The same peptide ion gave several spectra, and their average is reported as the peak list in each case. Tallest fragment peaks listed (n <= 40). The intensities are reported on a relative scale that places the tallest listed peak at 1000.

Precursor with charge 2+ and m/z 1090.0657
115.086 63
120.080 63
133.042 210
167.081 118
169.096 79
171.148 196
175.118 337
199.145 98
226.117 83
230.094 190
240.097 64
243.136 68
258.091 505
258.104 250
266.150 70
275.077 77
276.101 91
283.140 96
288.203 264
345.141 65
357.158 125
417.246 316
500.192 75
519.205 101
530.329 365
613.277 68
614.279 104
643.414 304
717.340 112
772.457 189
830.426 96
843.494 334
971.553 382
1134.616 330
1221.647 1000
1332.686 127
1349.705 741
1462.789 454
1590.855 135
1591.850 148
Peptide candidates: {"VVSSSEQLQSYQAEIIELR": "99%"}
PTMs: none
Monoisotopic mass: 2178.1168 Da
Matched intensity: 75%
Order not shown by the fragments: S3-E6
Ion assignments: {"1221.65": "y10", "1349.71": "y11", "1462.79": "y12", "971.55": "y8", "530.33": "y4", "175.12": "y1", "843.49": "y7", "1134.62": "y9", "417.25": "y3", "643.41": "y5", "288.20": "y2", "258.10": "EQ internal", "171.15": "a2", "772.46": "y6", "1591.85": "y13 M+1", "1590.86": "y13", "1332.69": "y11-17", "717.34": "b7", "199.15": "b2", "830.43": "b8", "243.14": "EI internal", "345.14": "SEQ internal", "240.10": "EQ-18 internal"}

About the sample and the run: The sample material stems from Homo sapiens. Precursor fragmentation: HCD.